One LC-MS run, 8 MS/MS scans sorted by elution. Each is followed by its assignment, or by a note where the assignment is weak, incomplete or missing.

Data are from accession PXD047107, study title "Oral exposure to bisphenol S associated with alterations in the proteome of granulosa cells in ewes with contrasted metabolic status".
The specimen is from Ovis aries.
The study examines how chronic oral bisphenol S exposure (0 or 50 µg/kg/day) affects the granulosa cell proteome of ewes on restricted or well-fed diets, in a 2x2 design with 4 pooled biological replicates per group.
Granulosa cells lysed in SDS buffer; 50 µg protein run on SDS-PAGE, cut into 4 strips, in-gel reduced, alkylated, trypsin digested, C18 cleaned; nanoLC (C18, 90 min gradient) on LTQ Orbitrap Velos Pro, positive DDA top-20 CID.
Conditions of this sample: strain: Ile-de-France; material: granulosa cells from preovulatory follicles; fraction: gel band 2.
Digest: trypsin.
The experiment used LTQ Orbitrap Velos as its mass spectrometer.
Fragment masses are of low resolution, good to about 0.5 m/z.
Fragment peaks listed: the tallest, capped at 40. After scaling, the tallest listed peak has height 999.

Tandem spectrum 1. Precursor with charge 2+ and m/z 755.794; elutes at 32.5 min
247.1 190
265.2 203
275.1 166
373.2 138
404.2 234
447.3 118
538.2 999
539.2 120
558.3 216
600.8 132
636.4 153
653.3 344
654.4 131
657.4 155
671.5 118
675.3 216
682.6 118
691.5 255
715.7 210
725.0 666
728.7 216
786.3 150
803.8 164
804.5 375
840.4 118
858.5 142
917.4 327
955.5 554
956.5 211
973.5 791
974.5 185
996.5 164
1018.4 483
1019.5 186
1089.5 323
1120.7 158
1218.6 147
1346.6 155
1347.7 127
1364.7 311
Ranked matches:
#1 EYEATLEDC[Carbamidomethyl]C[Carbamidomethyl]AK plus a sodium ion in place of a proton (+21.982 Da), site not determined (confidence 0.90)
Explained peaks:
265.2,a2
275.1,b2-H2O
404.2,b3-H2O
538.2,y4
539.2,y4 isotope
600.8,y10-H2O^2
653.3,y5
654.4,y5 isotope
682.6,y11-H2O^2
691.5,y11^2
786.3,y6-H2O
804.5,y6
840.4,b7-H2O
858.5,b7
917.4,y7
955.5,b8-H2O
956.5,b8-H2O isotope
973.5,b8
974.5,b8 isotope
1018.4,y8
1019.5,y8 isotope
1089.5,y9
1218.6,y10

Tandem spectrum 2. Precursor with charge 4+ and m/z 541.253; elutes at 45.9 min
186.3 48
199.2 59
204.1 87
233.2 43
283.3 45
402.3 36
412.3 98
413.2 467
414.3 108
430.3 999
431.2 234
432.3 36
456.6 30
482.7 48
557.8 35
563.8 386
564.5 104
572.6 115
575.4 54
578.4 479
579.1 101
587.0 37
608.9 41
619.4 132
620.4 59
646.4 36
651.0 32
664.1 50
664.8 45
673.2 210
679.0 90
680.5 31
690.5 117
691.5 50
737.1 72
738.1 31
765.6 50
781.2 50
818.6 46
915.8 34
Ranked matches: unassigned

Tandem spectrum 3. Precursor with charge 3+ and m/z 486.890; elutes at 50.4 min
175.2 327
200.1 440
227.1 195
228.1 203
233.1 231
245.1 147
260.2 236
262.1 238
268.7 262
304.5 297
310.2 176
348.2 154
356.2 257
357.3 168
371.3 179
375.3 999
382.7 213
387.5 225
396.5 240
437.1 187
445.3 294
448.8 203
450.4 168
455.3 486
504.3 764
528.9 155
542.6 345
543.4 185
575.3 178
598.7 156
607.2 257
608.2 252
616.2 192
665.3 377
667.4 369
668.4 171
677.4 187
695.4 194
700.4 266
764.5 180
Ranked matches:
#1 NIQVDSPYEISR plus a calcium ion in place of two protons (+37.947 Da), site not determined (confidence 0.90)
Explained peaks:
175.2,y1
200.1,a2
228.1,b2
245.1,y2-NH3
262.1,y2
348.2,b6^2
356.2,b3
375.3,y3
382.7,y6^2
455.3,b4
504.3,y4
542.6,b9^2
616.2,y10^2
667.4,y5
668.4,y5 isotope
695.4,b6
764.5,y6

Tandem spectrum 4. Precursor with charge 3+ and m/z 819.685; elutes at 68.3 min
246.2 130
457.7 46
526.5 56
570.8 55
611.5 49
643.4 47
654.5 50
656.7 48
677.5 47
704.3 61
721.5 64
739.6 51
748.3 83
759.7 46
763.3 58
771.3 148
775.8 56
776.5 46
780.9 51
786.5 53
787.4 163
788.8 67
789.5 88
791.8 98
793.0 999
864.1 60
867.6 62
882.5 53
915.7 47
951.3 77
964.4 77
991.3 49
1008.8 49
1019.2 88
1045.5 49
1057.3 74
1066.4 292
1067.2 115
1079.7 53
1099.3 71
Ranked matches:
#1 YGFC[Carbamidomethyl]PHEALFTMGGNADGQPC[Carbamidomethyl]K (confidence 0.20)
#2 DMDVTDVTMESSPSSSISM[Oxidation]EHR (confidence 0.20)
#3 DM[Oxidation]DVTDVTMESSPSSSISMEHR (confidence 0.05)
Explained peaks (first sequence):
704.3,y6
748.3,y14^2
1045.5,y19^2

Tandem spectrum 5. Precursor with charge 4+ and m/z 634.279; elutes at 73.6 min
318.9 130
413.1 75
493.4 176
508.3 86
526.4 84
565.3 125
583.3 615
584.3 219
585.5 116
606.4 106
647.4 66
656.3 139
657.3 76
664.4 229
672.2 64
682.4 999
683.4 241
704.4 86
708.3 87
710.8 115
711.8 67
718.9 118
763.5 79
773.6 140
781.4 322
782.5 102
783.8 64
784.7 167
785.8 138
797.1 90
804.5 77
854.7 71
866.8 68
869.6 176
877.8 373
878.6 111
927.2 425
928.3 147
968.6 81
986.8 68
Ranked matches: no peptide assigned

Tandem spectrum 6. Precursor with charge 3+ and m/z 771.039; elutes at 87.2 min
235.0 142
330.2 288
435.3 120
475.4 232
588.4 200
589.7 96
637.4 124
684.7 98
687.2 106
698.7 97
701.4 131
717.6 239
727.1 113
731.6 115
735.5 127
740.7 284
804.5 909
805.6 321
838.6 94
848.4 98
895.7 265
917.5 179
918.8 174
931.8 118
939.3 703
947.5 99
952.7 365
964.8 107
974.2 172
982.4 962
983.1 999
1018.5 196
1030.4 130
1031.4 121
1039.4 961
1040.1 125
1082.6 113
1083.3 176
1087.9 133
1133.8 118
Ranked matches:
#1 FSISSDYNLEDTLSELSIQK and a sodium ion in place of a proton (+21.982 Da), position not fixed by the fragments (confidence 0.90)
Explained peaks:
235.0,b2
330.2,b3-H2O
435.3,b4
475.4,y4
588.4,y5
637.4,b6
717.6,y6
804.5,y7
805.6,y7 isotope
895.7,y15^2
917.5,y8
939.3,y16^2
982.4,y17^2
1018.5,y9
1039.4,y18^2
1082.6,y19^2
1083.3,b19^2
1133.8,y10

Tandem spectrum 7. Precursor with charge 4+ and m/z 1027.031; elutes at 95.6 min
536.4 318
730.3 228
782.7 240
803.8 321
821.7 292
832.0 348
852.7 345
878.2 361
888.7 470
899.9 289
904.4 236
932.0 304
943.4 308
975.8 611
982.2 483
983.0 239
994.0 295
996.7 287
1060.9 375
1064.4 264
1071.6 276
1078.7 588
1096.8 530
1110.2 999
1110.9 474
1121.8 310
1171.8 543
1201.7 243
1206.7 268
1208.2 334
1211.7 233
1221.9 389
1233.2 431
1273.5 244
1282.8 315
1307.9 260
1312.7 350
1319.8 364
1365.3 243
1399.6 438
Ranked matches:
#1 ASLDRPFTSLESAFYSIVGLSSLGAQVPDVKEAC[Carbamidomethyl]TFIK picked at isotope +1 (confidence 0.90)
Explained peaks:
832.0,y15^2
888.7,y16^2 or b8
932.0,y17^2
996.7,y8
1060.9,y20^2
1071.6,b10-NH3
1110.2,y21^2
1121.8,b21^2
1221.9,b23^2
1307.9,y11
1365.3,y25^2
1399.6,b27^2

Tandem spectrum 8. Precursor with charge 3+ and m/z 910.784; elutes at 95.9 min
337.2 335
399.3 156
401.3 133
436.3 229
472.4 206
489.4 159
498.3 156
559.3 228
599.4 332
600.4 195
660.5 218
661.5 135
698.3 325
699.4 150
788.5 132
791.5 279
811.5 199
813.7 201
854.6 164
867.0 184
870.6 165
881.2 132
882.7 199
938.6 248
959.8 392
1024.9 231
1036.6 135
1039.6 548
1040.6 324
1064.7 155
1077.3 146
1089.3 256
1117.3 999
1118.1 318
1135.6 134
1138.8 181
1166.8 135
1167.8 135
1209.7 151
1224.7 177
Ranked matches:
#1 AVLDVGEEGTEGAAVTAVTM[Oxidation]MTSALLR with a sodium ion in place of a proton (+21.982 Da) (unlocalised) (confidence 0.80)
#2 AVLDVGEEGTEGAAVTAVTMM[Oxidation]TSALLR, carrying a sodium ion in place of a proton (+21.982 Da) at an undetermined site (confidence 0.10)
Explained peaks (first sequence):
399.3,b4
401.3,y3
472.4,y4
498.3,b5
559.3,y5
660.5,y6
791.5,y7
870.6,b9
938.6,y8
959.8,y19^2
1039.6,y9
1040.6,y9 isotope
1117.3,y22^2
1138.8,y10
1166.8,y23^2
1209.7,y11